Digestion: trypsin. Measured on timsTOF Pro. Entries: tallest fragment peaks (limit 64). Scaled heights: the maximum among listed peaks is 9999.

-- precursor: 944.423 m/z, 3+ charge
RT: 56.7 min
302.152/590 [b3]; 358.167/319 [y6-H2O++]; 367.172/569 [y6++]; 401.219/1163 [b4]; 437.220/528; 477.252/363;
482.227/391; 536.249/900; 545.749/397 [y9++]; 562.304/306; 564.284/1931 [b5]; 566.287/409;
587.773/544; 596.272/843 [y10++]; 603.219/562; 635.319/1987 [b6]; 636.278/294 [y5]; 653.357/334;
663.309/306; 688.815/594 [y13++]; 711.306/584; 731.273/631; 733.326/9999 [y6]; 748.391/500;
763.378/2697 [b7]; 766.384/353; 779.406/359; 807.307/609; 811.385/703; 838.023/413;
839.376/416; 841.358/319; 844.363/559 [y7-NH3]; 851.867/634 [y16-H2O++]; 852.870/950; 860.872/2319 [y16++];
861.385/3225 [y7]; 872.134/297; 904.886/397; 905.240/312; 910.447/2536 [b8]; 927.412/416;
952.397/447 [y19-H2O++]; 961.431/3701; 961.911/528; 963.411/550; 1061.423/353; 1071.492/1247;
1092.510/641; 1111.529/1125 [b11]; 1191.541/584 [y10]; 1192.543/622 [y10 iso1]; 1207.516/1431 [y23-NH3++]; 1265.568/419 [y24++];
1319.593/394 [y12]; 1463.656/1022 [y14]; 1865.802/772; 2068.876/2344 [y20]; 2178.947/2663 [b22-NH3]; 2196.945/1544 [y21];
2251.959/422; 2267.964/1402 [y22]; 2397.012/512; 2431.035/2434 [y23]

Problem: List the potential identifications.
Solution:
1) AMVVYAQFGGSPC(+57.02)SGGATQTQPC(+57.02)ETAR 99%

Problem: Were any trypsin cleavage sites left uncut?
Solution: No site was missed.

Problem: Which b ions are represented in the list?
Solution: b3, b4, b5, b6, b7, b8 and b11.

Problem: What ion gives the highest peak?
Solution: The peak at m/z 733.326 is assigned to y6, which represents the last 6 residues (PCETAR), charge 1+.